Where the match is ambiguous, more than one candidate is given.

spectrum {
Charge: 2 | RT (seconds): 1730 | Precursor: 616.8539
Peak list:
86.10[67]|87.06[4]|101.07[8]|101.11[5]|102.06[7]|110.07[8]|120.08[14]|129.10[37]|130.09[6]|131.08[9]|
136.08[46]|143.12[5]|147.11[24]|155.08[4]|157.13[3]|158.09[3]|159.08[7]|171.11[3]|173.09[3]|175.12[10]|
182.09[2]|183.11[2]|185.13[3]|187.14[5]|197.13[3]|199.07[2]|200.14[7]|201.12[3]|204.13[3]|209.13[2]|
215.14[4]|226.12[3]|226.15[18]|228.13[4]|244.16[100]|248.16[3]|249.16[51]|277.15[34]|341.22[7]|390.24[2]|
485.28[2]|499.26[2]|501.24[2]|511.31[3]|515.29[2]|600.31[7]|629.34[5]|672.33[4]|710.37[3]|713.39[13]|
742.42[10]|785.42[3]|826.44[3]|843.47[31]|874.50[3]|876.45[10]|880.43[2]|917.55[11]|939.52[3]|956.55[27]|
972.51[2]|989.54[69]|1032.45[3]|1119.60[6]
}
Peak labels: 86.10 -> L/I immonium | 87.06 -> N immonium | 101.11 -> K immonium | 129.10 -> y1-H2O | 130.09 -> y1-NH3 | 136.08 -> Y immonium | 147.11 -> y1 | 187.14 -> int IT-CO | 197.13 -> int IT-H2O | 200.14 -> int LN-CO | 215.14 -> int IT | 226.15 -> y2-H2O | 228.13 -> int LN | 244.16 -> y2 | 249.16 -> a2 | 277.15 -> b2 | 390.24 -> b3 | 485.28 -> int TLNR | 499.26 -> int LNRD | 515.29 -> y4 | 629.34 -> y5 | 742.42 -> y6 | 826.44 -> y7-NH3 | 843.47 -> y7 | 939.52 -> y8-NH3 | 956.55 -> y8 | 972.51 -> b8-NH3 | 989.54 -> b8
Proposed sequence: IYITLNRDPK, confident
Formula: C56H93N15O16
Monoisotopic mass: 1231.6925 Da
Explained intensity: 76%
Cleavages seen: 7 of 9
From protein: Clathrin heavy chain (CHC, B7G4Y3)
Species: Phaeodactylum tricornutum

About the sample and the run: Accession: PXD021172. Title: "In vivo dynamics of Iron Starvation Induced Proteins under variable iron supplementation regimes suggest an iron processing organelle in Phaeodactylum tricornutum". The sample analysed here came from Phaeodactylum tricornutum. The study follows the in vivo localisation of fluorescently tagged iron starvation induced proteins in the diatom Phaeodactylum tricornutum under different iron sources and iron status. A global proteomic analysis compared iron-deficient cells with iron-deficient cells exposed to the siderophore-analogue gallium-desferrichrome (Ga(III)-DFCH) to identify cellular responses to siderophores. Sample conditions: material: cells. Digestion protease: trypsin. Acquisition instrument: Q Exactive Plus.